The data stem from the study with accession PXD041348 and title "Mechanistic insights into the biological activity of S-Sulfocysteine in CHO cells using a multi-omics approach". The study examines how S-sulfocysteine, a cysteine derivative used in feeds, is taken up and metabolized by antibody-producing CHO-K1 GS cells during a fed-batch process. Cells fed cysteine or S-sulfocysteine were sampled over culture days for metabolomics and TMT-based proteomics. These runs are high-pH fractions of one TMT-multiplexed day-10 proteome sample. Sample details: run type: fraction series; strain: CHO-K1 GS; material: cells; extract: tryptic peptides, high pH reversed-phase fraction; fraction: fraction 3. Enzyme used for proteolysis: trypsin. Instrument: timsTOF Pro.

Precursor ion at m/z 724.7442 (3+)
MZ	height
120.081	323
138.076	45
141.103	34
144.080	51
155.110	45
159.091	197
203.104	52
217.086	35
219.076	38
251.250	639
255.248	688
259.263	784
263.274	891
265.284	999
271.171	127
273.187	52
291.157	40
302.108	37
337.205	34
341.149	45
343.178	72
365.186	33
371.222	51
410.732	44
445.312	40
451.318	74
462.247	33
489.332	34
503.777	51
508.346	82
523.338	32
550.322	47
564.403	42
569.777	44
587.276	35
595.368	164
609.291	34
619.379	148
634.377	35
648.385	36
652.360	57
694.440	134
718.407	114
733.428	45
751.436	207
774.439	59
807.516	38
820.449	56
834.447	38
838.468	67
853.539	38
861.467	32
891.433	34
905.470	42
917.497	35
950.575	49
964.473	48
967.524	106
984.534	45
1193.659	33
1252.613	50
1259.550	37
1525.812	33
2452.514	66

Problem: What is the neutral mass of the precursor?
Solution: Mass (neutral) 2171.211 Da, computed as (m/z − 1.00728) × 3.

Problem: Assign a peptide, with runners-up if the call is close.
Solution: {"(tmtpro)-AFEVSENGNLIVSGK(tmtpro)": "99%"}

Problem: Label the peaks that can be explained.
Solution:
120.081  Imm-F
751.436  b4
595.368  y3
694.440  y4
967.524  b6
508.346  y2
451.318  y1
838.468  b5
652.360  b3
820.449  b5-H2O
1252.613  b9
733.428  b4-H2O
807.516  y5

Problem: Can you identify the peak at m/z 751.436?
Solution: The ion b4 gives the peak at m/z 751.436; it corresponds to the first 4 residues (AFEV), charge 1+.

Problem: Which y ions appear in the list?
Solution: y1, y2, y3, y4 and y5.